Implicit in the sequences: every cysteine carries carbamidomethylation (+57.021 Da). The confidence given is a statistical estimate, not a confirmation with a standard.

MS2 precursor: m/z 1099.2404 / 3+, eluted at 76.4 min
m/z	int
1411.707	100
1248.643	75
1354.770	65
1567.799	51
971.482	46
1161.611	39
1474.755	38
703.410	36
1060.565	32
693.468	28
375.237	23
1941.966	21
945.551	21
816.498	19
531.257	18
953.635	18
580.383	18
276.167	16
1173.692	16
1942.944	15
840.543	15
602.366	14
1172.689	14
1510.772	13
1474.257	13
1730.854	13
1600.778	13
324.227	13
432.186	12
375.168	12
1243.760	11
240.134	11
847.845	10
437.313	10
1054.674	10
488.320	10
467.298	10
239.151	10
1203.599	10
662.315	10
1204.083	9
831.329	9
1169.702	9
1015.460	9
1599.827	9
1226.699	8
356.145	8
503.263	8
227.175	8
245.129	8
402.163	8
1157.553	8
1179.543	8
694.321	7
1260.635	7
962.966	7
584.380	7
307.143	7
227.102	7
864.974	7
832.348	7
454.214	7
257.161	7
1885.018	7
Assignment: KQPIIIFLTDGQPNYGVYSTDEITNIVTR
Probability correct: 99%
Modifications: none
Formula: C149H235N37O47
Theoretical neutral mass: 3294.7136 Da
Cleavages seen: 24 of 28
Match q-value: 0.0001
Observed mass: 3294.699 Da
Order taken from the database: K1-Q2, P3-I4, P13-N14, T28-R29
Labelled peaks:
ion	m/z
y12	1411.707
y11	1248.643
b12	1354.770
y14	1567.799
y17 2+	971.482
y10	1161.611
y6	703.410
y9	1060.565
b6	693.468
y3	375.237
y17	1941.966
y8	945.551
y7	816.498
PNYGV internal	531.257
b8	953.635
b5	580.383
y2	276.167
b7	840.543
y5	602.366
y13	1510.772
y15	1730.854
PII internal	324.227
PNYG internal	432.186
PNY internal	375.168
b2-NH3	240.134
PIII internal	437.313
b9	1054.674
y4	488.320
b4	467.298
b2-H2O	239.151
b10	1169.702
b11	1226.699
II internal	227.175
TDGQ internal	402.163
PNYGVY internal	694.321
y17-NH3 2+	962.966
PIIIF internal	584.380
b15 2+	864.974
b2	257.161
b17	1885.018

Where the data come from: The sample was prepared from Psylliodes chrysocephalus. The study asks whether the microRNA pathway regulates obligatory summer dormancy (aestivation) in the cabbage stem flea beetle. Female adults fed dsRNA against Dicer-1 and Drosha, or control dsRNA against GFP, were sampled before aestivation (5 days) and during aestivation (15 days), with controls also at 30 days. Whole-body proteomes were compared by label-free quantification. Recorded for this sample: material: whole body, adult females (pool of 4). Digested with trypsin. Recorded with HCD fragmentation (instrument: Q Exactive).